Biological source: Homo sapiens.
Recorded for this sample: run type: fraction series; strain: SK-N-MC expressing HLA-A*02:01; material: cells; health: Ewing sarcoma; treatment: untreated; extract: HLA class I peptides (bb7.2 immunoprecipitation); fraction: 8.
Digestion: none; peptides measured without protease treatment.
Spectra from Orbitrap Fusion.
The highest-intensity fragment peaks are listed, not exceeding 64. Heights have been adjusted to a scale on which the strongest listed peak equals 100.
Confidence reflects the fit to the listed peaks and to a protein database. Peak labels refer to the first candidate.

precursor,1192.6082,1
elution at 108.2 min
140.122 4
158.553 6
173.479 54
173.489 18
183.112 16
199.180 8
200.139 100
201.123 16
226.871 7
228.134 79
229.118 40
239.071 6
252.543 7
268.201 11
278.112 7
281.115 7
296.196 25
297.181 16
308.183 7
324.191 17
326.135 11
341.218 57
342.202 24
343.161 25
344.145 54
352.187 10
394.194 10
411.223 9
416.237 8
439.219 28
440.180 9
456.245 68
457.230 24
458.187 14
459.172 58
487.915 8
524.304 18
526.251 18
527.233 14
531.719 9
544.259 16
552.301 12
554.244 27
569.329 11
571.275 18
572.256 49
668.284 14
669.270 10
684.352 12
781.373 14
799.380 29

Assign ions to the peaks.
a2 (200.139), b2 (228.134), b3 (341.218), internal-LID (342.202), internal-DLD (344.145), b4 (456.245), internal-IDLD (457.230), internal-DLDD (459.172), b5-NH3 (552.301), b5 (569.329), b6 (684.352), b7-H2O (781.373), b7 (799.380)

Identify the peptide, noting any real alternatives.
NLIDLDDLYV, 98%